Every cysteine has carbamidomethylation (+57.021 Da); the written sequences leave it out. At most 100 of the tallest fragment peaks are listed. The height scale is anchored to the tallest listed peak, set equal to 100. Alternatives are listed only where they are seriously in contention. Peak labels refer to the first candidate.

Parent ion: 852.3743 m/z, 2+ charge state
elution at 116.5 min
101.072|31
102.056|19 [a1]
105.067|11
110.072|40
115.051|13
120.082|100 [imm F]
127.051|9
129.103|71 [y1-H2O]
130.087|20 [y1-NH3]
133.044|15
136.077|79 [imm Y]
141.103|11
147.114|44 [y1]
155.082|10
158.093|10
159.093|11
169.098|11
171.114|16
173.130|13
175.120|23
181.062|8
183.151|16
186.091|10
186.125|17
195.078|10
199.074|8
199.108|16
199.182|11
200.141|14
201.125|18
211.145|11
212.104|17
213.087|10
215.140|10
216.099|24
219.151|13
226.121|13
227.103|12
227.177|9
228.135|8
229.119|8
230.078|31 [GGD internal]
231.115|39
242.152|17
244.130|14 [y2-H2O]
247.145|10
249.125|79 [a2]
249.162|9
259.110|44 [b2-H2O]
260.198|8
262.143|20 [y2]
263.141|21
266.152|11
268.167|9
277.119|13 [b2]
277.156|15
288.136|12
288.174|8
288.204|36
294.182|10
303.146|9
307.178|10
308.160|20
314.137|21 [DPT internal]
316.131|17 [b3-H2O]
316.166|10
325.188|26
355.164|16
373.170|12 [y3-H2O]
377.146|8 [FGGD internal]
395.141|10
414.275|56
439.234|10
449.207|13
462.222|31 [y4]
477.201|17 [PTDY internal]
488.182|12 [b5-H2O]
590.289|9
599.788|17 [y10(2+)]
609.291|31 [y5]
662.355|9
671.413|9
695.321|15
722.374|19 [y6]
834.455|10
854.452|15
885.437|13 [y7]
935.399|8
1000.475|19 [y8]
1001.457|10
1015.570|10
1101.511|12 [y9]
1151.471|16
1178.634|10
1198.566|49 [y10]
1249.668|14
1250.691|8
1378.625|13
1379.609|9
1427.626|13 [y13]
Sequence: EFGGDPTDYLFAEDK
Probability: 90%
Explained intensity: 44%
Bond coverage: 10 of 14
From protein: Exportin (CRM1, A0A1D8PRR9)
Location: 1035-1049
Organism: Candida albicans
Observed mass: 1702.734 Da

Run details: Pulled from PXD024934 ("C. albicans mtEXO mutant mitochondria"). Sample source (organism): Candida albicans. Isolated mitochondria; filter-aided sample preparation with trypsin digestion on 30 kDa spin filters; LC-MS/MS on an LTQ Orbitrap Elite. Digestion was done with trypsin. Peptides were fragmented with HCD and the spectra were recorded on LTQ Orbitrap Elite.